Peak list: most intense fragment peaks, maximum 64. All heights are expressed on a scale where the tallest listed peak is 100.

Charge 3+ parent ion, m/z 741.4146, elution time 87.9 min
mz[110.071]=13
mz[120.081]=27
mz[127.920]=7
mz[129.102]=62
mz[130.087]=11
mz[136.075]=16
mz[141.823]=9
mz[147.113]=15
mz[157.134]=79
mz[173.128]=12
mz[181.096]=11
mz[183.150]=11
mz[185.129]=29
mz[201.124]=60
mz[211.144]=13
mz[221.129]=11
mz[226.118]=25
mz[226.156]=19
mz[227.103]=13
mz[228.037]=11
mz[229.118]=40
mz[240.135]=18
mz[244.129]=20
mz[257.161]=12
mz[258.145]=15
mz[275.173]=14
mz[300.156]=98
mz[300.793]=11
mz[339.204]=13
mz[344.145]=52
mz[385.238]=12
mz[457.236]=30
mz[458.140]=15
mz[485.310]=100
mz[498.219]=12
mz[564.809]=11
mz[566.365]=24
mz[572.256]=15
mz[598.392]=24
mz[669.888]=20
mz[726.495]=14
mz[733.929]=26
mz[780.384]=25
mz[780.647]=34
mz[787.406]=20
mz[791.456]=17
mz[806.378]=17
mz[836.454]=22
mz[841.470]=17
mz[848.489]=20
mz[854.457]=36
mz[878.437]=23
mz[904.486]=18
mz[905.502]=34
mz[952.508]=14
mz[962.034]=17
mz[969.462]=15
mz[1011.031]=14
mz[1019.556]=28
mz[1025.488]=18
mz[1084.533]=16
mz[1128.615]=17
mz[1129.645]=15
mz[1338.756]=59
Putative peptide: ALDIDLDKPLADSEKLPIQK
Confidence: 0.99
Mods: none
Chemical formula: C99H168N24O33
Calculated monoisotopic mass: 2221.2206 Da
Backbone bonds with an ion: 12 of 19
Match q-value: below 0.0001
Protein's organism: Homo sapiens
Peaks accounted for:
129.102	y1-H2O
130.087	y1-NH3
147.113	y1
157.134	a2
183.150	internal PL-CO
185.129	b2
201.124	internal LD-CO
211.144	internal PL
226.156	internal KP
229.118	internal LD
244.129	internal DK
257.161	y2-H2O
258.145	y2-NH3
275.173	y2
300.156	b3
339.204	internal PIQ
344.145	internal DID
485.310	y4
564.809	y10++
598.392	y5
669.888	y12++
726.495	y6
733.929	y13++
791.456	y14++
905.502	y16++
962.034	y17++
1011.031	y18-NH3++
1019.556	y18++
1128.615	y10
1338.756	y12

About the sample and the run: The specimen is from Homo sapiens. The sample: strain: HCCLM3; material: cells; treatment: ionizing irradiation; extract: CRTC2 pull-down, tryptic digest. The peptides result from digestion with trypsin. The fragmentation method was HCD, and the measurements were made on Orbitrap Eclipse.